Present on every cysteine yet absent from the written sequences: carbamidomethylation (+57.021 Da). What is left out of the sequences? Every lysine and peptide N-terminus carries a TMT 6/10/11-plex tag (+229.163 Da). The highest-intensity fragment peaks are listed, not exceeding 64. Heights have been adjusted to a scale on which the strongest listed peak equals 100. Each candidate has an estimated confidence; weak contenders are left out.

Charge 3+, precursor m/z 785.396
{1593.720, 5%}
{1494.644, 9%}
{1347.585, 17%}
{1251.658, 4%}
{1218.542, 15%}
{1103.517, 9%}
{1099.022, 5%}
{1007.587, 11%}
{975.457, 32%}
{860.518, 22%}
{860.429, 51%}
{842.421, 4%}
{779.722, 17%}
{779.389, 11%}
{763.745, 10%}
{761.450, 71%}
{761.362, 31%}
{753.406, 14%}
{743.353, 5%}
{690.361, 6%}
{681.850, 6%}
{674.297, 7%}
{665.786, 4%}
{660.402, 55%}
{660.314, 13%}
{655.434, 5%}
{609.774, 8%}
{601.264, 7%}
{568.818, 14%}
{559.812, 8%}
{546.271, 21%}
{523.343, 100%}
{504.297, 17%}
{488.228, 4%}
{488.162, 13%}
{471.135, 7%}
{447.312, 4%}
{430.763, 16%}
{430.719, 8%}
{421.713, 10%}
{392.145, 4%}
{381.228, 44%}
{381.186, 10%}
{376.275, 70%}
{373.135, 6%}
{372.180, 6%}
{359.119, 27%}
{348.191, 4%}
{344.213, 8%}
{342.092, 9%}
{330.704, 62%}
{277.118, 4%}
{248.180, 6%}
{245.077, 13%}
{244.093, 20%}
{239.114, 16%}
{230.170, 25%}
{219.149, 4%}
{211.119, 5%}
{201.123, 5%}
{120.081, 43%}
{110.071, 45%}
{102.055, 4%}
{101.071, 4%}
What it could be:
- NSDNTVDQDEFVTHFK (99%)
Share of listed intensity explained: 89% | Cleavages seen: 14 of 15 | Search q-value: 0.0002 | Protein: Calcium-binding protein (DQK91_13615, A0A6P1ZFR4) | Organism: Oceanidesulfovibrio marinus | Precursor neutral mass: 2353.166 Da
Identified fragments: 101.071 is imm(Q), 102.055 is imm(E), 110.071 is imm(H), 120.081 is imm(F), 201.123 is internal-TV, 211.119 is internal-TH-CO, 230.170 is whole tag, 239.114 is internal-TH, 244.093 is internal-DQ, 245.077 is internal-DE, 277.118 is internal-EF, 330.704 is y_3++, 344.213 is b_1+, 348.191 is internal-FVT, 359.119 is internal-DQD, 373.135 is internal-QDE, 376.275 is y_1+, 381.228 is y_4++, 392.145 is internal-DEF, 430.763 is y_5++, 488.162 is internal-DQDE, 504.297 is y_6++, 523.343 is y_2+, 546.271 is b_3+, 559.812 is y_7-H2O++, 568.818 is y_7++, 660.314 is b_4+, 660.402 is y_3+, 681.850 is y_9-NH3++, 690.361 is y_9++, 743.353 is b_5-H2O+, 761.362 is b_5+, 761.450 is y_4+, 779.389 is p-H2O+++, 779.722 is p-NH3+++, 842.421 is b_6-H2O+, 860.429 is b_6+, 860.518 is y_5+, 975.457 is b_7+, 1007.587 is y_6+, 1103.517 is b_8+, 1218.542 is b_9+, 1251.658 is y_8+, 1347.585 is b_10+, 1494.644 is b_11+, 1593.720 is b_12+

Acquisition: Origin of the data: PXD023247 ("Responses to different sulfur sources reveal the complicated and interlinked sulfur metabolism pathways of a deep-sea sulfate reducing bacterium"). Organism: Oceanidesulfovibrio marinus. Cells lysed by sonication in 8 M urea; reduced, alkylated, trypsin digested; TMT labelled, pooled; high-pH reverse-phase fractionation; nanoLC-MS/MS on Q Exactive Plus, NSI positive mode, data-dependent acquisition. The sample: run type: fraction series; strain: CS1; material: cells. The peptides result from digestion with trypsin. Spectra were recorded on Q Exactive Plus using HCD fragmentation.